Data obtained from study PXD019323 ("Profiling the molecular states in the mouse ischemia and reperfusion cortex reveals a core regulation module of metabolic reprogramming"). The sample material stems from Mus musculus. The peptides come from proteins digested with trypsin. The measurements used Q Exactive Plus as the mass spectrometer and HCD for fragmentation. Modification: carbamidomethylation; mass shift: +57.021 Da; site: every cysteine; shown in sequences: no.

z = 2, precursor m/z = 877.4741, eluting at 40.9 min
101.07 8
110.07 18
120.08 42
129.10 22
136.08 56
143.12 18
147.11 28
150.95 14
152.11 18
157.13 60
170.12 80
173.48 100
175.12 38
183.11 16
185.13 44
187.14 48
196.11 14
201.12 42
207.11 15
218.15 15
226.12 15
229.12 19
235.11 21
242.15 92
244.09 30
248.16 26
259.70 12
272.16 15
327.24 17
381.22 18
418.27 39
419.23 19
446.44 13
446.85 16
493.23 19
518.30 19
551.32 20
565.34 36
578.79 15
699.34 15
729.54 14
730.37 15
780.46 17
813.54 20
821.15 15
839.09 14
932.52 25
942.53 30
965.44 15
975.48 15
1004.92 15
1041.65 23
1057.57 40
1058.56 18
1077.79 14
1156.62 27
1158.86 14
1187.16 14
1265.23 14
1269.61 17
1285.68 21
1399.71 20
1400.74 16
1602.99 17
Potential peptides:
1) ALGLNEVDYK[hydroxyisobutyryl]FGLTK - 0.90
Formula: C81H128N18O25
Theoretical neutral mass: 1752.9298 Da
Error: +2.2 ppm
Matched intensity: 40%
Protein's organism: Mus musculus
Measured neutral mass: 1752.934 Da
Assigned peaks:
101.07 8 ?
110.07 18 ?
120.08 42 imm(F)
129.10 22 y1-18
136.08 56 imm(Y)
143.12 18 ?
147.11 28 y1
150.95 14 ?
152.11 18 ?
157.13 60 a2
170.12 80 ?
173.48 100 ?
175.12 38 ?
183.11 16 ?
185.13 44 b2
187.14 48 ?
196.11 14 ?
201.12 42 ?
207.11 15 ?
218.15 15 ?
226.12 15 ?
229.12 19 ?
235.11 21 ?
242.15 92 b3
244.09 30 ?
248.16 26 y2
259.70 12 ?
272.16 15 int(GLT)
327.24 17 ?
381.22 18 ?
418.27 39 y4
419.23 19 int(K[hydroxyisobutyryl]FG)
446.44 13 ?
446.85 16 ?
493.23 19 int(DYK[hydroxyisobutyryl])
518.30 19 ?
551.32 20 ?
565.34 36 y5
578.79 15 ?
699.34 15 ?
729.54 14 ?
730.37 15 ?
780.46 17 ?
813.54 20 ?
821.15 15 ?
839.09 14 ?
932.52 25 ?
942.53 30 y7
965.44 15 ?
975.48 15 b9
1004.92 15 ?
1041.65 23 ?
1057.57 40 y8
1058.56 18 ?
1077.79 14 ?
1156.62 27 y9
1158.86 14 ?
1187.16 14 ?
1265.23 14 ?
1269.61 17 ?
1285.68 21 y10
1399.71 20 y11
1400.74 16 ?
1602.99 17 ?